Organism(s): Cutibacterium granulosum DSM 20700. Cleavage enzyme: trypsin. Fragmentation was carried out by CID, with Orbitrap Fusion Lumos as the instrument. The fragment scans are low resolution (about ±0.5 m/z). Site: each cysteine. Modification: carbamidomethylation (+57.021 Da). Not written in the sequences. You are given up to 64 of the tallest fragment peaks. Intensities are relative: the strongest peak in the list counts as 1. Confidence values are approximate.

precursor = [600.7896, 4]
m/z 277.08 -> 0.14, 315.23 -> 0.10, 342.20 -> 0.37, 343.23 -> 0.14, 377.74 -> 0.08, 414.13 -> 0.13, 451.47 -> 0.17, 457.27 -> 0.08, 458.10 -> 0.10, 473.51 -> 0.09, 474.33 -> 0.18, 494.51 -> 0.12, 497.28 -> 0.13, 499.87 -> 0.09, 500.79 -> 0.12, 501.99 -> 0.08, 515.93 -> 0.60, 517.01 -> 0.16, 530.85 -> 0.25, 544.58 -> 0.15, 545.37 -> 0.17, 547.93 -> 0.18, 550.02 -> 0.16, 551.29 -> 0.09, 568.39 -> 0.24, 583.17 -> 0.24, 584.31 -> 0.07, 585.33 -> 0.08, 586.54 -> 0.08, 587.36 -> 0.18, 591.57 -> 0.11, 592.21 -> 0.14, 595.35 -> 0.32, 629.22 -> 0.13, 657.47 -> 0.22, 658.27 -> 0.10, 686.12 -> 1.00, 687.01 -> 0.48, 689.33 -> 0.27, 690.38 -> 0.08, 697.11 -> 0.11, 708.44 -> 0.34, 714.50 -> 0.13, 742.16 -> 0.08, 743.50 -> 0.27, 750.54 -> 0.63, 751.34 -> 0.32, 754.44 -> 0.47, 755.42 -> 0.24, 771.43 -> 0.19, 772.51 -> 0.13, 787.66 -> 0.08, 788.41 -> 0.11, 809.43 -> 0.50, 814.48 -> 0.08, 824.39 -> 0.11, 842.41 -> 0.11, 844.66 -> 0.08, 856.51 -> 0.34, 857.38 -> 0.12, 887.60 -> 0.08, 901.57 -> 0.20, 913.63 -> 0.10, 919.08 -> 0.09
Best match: KNVPEWFEGGQM(+15.99)PLHMQMPK, probability 0.60; else KNVPEWFEGGQMPLHMQM(+15.99)PK, probability 0.15; else KNVPEWFEGGQMPLHM(+15.99)QMPK, probability 0.15
Measured neutral mass: 2399.129 Da
Peak annotations (best match):
mz,ion
686.12,y12++
750.54,y13++
515.93,b8++
754.44,b6
342.20,b3
568.39,b5
755.42,b6 iso1
657.47,y11++
901.57,b7
771.43,y6
451.47,b7++
377.74,b6++